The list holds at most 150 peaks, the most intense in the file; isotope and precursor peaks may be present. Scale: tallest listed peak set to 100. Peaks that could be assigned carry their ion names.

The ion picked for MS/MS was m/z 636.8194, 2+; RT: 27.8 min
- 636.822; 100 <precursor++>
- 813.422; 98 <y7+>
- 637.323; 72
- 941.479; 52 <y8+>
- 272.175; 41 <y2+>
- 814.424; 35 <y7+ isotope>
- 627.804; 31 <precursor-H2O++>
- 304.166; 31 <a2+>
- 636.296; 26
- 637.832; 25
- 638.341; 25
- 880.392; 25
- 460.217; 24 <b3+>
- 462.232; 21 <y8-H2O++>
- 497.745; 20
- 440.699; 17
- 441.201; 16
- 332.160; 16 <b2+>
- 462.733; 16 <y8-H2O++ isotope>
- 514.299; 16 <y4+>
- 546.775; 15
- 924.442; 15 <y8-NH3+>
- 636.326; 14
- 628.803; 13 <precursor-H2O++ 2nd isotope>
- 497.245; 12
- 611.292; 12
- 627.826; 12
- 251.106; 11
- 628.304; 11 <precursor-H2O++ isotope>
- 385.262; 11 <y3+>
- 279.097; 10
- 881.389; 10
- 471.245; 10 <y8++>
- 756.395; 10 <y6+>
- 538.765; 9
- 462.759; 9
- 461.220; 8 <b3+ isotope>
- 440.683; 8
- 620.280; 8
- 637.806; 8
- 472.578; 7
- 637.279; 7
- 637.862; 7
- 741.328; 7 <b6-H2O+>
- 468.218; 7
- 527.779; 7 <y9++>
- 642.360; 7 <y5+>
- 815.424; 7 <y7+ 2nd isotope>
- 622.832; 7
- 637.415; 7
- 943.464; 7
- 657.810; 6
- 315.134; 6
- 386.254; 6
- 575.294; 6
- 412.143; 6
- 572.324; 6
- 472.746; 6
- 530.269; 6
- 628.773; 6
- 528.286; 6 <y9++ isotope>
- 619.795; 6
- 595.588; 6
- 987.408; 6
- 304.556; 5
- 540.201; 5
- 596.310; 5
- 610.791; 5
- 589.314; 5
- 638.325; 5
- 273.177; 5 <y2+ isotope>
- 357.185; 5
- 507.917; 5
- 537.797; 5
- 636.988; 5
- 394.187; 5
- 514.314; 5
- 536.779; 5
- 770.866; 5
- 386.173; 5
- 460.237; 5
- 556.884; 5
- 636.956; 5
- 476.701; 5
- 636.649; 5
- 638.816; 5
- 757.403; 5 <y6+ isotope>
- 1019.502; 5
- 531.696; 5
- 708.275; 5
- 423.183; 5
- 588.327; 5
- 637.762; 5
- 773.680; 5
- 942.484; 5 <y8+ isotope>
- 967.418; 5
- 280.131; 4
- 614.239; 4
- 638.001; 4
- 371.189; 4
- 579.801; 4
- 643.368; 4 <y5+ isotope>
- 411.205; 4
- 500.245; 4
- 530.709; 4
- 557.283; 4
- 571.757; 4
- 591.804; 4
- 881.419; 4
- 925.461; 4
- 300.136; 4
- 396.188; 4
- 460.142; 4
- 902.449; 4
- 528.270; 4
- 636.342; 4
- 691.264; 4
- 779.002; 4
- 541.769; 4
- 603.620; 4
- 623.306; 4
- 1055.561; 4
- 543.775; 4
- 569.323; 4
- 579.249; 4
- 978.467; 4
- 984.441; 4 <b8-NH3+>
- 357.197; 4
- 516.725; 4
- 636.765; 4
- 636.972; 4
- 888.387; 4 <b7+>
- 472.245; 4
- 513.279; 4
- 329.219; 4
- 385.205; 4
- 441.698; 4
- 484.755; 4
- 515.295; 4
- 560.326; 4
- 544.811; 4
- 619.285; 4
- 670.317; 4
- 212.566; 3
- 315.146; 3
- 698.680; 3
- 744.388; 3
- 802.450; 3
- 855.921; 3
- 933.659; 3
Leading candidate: W[+31.9898]LQGNQELPR (highly likely, 85%)
Modifications: dioxidation on W1
Formula: C55H85N17O18
Calculated mass: 1271.6258 Da
Error: -1.3 ppm
Share of listed intensity explained: 43%
Cleavages seen: 8 of 9
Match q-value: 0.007
Neutral mass: 1271.624 Da
Residues whose order the peaks leave open: P9-R10

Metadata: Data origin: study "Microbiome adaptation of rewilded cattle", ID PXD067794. Sample origin: Bos taurus. Sample details: material: feces; setting: rewilded free-ranging herd, forest and coastal foraging; extract: microbial cell protein, in-gel tryptic digest. Proteins were subjected to digestion with trypsin. Measurements were performed with timsTOF Pro as the instrument.